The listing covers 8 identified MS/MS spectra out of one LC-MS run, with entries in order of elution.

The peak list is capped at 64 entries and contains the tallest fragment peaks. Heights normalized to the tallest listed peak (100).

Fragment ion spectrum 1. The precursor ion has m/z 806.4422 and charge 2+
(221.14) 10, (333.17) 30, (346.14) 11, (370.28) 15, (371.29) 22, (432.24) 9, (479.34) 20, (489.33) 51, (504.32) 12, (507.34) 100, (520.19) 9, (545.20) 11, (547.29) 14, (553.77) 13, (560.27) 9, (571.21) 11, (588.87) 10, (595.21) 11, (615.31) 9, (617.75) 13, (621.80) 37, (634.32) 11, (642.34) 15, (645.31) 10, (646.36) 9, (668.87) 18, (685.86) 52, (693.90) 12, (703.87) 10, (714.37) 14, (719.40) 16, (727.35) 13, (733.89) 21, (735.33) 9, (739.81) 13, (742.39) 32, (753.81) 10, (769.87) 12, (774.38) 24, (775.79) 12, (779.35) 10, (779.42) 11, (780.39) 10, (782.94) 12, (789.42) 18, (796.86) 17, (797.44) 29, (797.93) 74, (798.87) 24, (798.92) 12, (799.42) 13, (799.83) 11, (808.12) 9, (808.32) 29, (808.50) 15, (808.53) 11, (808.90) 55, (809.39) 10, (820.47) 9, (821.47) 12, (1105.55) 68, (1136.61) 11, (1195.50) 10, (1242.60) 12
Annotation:
- 333.17: y3 +GEK
- 432.24: y4 +V
- 1105.55: y10
- 1242.60: y11 +H
- 621.80: y11++
- 685.86: y12++ +K
- 742.39: y13++ +I
- 370.28: b3 +KIK
- 507.34: b4 +H
- 820.47: b7 +PSE
- 668.87: b12++
- 733.89: y13-NH3++
- 489.33: b4-H2O
- 479.34: a4
- 797.44: parent-H2O++
- 797.93: parent-NH3++
- 560.27: internal PSEFV
Peptide call: KIKHPSEFVNVGEK
P(correct): 99%
Modifications: none; Monoisotopic mass: 1610.8780 Da; Cleavages seen: 8 of 13; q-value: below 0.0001; Measured neutral mass: 1610.870 Da

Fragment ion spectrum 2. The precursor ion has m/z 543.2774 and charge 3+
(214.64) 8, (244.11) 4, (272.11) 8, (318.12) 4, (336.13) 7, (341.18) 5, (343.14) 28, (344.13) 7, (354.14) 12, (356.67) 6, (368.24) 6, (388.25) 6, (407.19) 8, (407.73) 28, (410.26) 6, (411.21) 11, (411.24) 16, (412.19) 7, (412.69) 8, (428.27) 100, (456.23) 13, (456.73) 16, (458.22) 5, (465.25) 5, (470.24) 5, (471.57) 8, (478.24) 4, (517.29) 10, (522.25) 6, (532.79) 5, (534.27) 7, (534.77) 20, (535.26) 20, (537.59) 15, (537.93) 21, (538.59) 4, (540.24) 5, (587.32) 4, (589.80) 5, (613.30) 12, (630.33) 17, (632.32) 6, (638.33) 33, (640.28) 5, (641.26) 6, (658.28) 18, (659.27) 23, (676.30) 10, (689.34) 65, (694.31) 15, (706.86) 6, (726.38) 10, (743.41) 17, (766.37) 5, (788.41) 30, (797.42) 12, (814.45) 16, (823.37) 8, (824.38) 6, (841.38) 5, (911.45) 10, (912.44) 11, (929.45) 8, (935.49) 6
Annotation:
- 388.25: y4
- 517.29: y5 +E
- 354.14: b3 +ESH
- 694.31: b6 +PDK
- 841.38: b7 +F
- 336.13: b3-H2O
- 676.30: b6-H2O
- 823.37: b7-H2O
- 412.19: b7-H2O++
- 537.59: parent-NH3+++
- 537.93: parent-NH3+++ iso1
Peptide call: ESHPDKFVGNEAGLK
P(correct): 90%
Modifications: none; Monoisotopic mass: 1626.8002 Da; Cleavages seen: 5 of 14; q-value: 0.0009; Measured neutral mass: 1626.810 Da

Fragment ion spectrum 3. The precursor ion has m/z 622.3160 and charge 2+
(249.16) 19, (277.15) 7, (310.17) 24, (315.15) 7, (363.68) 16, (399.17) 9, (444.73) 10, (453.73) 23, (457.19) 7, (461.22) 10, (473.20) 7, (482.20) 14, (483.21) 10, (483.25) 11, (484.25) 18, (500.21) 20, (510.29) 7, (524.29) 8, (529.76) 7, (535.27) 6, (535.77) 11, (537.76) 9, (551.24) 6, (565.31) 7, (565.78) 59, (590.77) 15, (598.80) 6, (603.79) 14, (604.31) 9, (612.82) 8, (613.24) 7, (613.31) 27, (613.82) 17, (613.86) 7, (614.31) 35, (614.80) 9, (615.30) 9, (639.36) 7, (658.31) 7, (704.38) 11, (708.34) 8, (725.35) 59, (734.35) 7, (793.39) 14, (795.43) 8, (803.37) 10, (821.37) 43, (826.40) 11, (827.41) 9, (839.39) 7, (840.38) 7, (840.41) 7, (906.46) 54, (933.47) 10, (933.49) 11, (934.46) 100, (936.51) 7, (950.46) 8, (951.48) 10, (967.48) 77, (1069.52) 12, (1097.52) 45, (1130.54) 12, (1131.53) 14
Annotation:
- 310.17: y2 +YK
- 510.29: y4 +SL
- 795.43: y6 +RE
- 967.48: y8 +GD
- 484.25: y8++
- 1130.54: y9 +Y
- 565.78: y9++
- 277.15: b2 +LY
- 734.35: b6
- 821.37: b7 +S
- 934.46: b8 +L
- 1097.52: b9 +Y
- 950.46: y8-NH3
- 803.37: b7-H2O
- 249.16: a2
- 906.46: a8
- 1069.52: a9
- 613.31: parent-H2O++
Peptide call: LYGDRESLYK
P(correct): 99%
Modifications: none; Monoisotopic mass: 1242.6245 Da; Cleavages seen: 7 of 9; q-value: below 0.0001; Measured neutral mass: 1242.617 Da

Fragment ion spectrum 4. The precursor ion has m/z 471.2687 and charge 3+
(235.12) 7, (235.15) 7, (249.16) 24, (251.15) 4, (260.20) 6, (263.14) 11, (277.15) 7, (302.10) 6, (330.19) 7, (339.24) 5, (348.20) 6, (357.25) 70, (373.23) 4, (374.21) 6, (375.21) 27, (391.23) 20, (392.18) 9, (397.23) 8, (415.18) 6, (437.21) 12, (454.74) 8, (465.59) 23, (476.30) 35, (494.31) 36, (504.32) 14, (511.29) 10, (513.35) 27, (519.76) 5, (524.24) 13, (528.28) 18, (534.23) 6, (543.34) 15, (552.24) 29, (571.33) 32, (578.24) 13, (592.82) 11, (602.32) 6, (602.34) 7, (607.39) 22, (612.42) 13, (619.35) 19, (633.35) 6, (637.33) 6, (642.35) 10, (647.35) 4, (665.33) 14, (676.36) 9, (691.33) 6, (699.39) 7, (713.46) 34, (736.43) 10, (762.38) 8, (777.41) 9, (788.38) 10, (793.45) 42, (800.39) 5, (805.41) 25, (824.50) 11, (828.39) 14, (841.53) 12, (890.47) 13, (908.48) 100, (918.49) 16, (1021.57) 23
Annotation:
- 260.20: y2 +IK
- 357.25: y3 +P
- 494.31: y4 +H
- 607.39: y5 +I
- 736.43: y6 +E
- 793.45: y7 +G
- 397.23: y7++
- 908.48: y8 +D
- 454.74: y8++
- 1021.57: y9 +I
- 511.29: y9++
- 592.82: y10++ +Y
- 642.35: y11++ +V
- 391.23: b3 +KVY
- 504.32: b4 +I
- 619.35: b5 +D
- 676.36: b6 +G
- 805.41: b7 +E
- 918.49: b8 +I
- 528.28: b9++ +H
- 339.24: y3-H2O
- 476.30: y4-H2O
- 890.47: y8-H2O
- 373.23: b3-H2O
- 374.21: b3-NH3
- 602.32: b5-NH3
- 788.38: b7-NH3
- 519.76: b9-NH3++
- 777.41: a7
- 465.59: parent-NH3+++
- 235.12: internal HP
- 251.15: internal IH
- 263.14: internal VY
- 277.15: internal YI
- 302.10: internal DGE
- 348.20: internal IHP
- 392.18: internal YID
- 415.18: internal IDGE
- 437.21: internal GEIH
Peptide call: KVYIDGEIHPIK
P(correct): 99%
Modifications: none; Monoisotopic mass: 1410.7871 Da; Cleavages seen: 10 of 11; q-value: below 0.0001; Measured neutral mass: 1410.784 Da
Probable second peptide in the scan: ARFPVQTVIRPK (3+), giving b3 375.21, y4 513.35, b5 571.33, y5 612.42, b6 699.39, y6 713.46, y7 841.53

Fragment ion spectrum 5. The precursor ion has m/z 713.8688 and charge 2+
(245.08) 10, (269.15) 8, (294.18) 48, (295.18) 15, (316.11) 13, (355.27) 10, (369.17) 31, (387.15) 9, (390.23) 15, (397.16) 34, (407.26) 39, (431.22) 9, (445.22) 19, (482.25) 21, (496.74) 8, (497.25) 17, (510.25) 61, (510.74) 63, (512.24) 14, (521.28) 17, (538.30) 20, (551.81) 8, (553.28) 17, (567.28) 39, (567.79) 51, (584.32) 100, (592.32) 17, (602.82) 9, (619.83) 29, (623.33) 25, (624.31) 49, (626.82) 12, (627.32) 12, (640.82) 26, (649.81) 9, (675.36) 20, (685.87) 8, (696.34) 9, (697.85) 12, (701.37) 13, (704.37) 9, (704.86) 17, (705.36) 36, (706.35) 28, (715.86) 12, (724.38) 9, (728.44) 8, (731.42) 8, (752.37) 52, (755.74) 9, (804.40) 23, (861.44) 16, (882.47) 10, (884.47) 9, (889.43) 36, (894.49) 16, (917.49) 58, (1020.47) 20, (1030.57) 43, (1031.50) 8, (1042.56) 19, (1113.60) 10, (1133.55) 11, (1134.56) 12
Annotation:
- 294.18: y2 +FK
- 407.26: y3 +L
- 538.30: y4 +M
- 675.36: y5 +H
- 804.40: y6 +E
- 917.49: y7 +L
- 1030.57: y8 +L
- 584.32: y9++ +H
- 619.83: y10++ +A
- 397.16: b4
- 510.25: b5 +L
- 623.33: b6 +L
- 752.37: b7 +E
- 889.43: b8 +H
- 445.22: b8++
- 1020.47: b9 +M
- 510.74: b9++
- 1133.55: b10 +L
- 567.28: b10++
- 640.82: b11++ +F
- 521.28: y4-NH3
- 369.17: a4
- 482.25: a5
- 724.38: a7
- 861.44: a8
- 704.86: parent-H2O++
- 567.79: b10++ iso1
- 1134.56: b10 iso1
Peptide call: GMAHLLEHMLFK
P(correct): 99%
Modifications: none; Monoisotopic mass: 1425.7261 Da; Cleavages seen: 10 of 11; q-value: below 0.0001; Measured neutral mass: 1425.723 Da

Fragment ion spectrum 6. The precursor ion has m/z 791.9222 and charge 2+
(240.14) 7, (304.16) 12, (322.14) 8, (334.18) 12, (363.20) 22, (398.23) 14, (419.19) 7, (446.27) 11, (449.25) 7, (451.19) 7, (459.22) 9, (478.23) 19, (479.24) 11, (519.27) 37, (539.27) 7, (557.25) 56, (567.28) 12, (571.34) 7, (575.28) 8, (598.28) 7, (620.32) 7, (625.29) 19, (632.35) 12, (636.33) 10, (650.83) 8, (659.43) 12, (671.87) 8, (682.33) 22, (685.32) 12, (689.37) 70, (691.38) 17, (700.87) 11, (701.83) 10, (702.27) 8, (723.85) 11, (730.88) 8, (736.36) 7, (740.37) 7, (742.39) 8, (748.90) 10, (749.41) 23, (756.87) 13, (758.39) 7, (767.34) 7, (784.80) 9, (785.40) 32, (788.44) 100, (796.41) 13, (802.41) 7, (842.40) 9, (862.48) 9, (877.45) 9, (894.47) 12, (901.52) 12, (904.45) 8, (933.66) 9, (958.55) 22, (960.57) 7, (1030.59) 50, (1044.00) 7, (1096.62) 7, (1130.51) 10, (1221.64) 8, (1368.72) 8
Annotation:
- 519.27: y5
- 632.35: y6 +L
- 689.37: y7 +G
- 788.44: y8 +V
- 901.52: y9 +I
- 958.55: y10 +G
- 363.20: b3 +SKF
- 478.23: b4 +D
- 625.29: b5 +F
- 682.33: b6 +G
- 894.47: b8 +IV
- 877.45: b8-NH3
Peptide call: SKFDFGIVGLGVMGR
P(correct): 99%
Modifications: none; Monoisotopic mass: 1581.8337 Da; Cleavages seen: 8 of 14; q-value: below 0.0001; Measured neutral mass: 1581.830 Da

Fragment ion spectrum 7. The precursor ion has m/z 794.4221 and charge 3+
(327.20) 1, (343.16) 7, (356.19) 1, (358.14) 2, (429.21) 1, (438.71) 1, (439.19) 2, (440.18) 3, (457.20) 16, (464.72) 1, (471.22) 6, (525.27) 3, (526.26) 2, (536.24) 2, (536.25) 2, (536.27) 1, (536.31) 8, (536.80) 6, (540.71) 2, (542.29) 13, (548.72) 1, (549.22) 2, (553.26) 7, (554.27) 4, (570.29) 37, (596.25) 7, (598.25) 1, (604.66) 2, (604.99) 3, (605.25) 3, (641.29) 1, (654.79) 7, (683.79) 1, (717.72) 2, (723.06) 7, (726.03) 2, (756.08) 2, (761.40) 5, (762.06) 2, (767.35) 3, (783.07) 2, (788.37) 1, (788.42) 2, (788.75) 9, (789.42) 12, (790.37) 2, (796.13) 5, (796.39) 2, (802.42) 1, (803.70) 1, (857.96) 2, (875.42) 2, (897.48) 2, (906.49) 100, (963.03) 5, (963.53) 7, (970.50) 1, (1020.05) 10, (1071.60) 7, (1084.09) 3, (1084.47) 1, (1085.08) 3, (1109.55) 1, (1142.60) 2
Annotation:
- 802.42: y7
- 857.96: y16++
- 906.49: y17++ +P
- 963.03: y18++ +I
- 1020.05: y19++ +N
- 1084.09: y20++ +Q
- 723.06: y20+++
- 761.40: y21+++ +D
- 343.16: b3 +VDQ
- 457.20: b4 +N
- 570.29: b5 +I
- 897.48: y17-H2O++
- 439.19: b4-H2O
- 440.18: b4-NH3
- 553.26: b5-NH3
- 1109.55: b21-NH3++
- 542.29: a5
- 788.42: parent-H2O+++
- 788.75: parent-NH3+++
- 356.19: internal QNI
- 471.22: internal DQNI
- 963.53: y18++ iso1
Peptide call: VDQNIPIEDVAGTVKDLIQEGK
P(correct): 90%
Modifications: none; Monoisotopic mass: 2380.2486 Da; Cleavages seen: 7 of 21; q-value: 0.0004; Measured neutral mass: 2380.244 Da

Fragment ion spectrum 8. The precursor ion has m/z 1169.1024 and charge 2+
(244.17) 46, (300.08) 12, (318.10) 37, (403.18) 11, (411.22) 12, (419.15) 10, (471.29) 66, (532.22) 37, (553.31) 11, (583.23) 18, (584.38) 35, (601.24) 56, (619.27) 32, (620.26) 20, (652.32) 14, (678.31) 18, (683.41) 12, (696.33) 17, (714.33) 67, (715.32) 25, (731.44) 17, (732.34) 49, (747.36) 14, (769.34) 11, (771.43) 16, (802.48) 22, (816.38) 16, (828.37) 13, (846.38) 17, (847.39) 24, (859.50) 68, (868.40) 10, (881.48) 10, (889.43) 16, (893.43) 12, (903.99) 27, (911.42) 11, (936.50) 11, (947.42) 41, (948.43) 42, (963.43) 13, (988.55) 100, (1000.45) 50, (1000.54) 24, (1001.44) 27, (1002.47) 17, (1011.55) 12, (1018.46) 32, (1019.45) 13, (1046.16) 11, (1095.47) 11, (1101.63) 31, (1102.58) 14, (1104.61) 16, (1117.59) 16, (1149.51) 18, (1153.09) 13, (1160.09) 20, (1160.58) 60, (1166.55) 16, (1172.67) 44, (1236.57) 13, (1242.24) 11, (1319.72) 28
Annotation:
- 244.17: y2 +PK
- 471.29: y4 +NI
- 584.38: y5 +I
- 731.44: y6 +F
- 802.48: y7 +A
- 859.50: y8 +G
- 988.55: y9 +E
- 1101.63: y10 +I
- 1172.67: y11 +A
- 1319.72: y12 +F
- 318.10: b3 +DDS
- 532.22: b5 +LT
- 732.34: b7 +SL
- 846.38: b8 +N
- 947.42: b9 +T
- 1018.46: b10 +A
- 1236.57: b12 +FA
- 1102.58: y21-H2O++
- 300.08: b3-H2O
- 601.24: b6-H2O
- 714.33: b7-H2O
- 828.37: b8-H2O
- 1000.45: b10-H2O
- 1001.44: b10-NH3
- 1160.09: parent-H2O++
- 1160.58: parent-NH3++
- 948.43: b9 iso1
Peptide call: DDSLTSLNTAFAIEGAFINIPK
P(correct): 99%
Modifications: none; Monoisotopic mass: 2336.1900 Da; Cleavages seen: 15 of 21; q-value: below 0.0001; Measured neutral mass: 2336.190 Da

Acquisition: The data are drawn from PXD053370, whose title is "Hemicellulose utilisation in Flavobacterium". The sample under study is from Flavobacterium sp. F52. Whole-cell proteomics of Flavobacterium strains grown on xyloglucan versus glucose as sole carbon source to identify the machinery for xyloglucan utilisation. Triplicate cultures were compared by label-free quantification, revealing an induced polysaccharide utilisation locus (XyGUL). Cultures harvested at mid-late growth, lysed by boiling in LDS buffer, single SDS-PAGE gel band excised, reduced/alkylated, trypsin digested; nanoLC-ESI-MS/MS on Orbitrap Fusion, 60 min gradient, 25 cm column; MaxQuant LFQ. Recorded for this sample: strain: DSM2064 (UW101); material: whole cells; medium: minimal A medium with glucose. The protein sample was treated with trypsin for digestion. What were the spectra measured on? Orbitrap Fusion.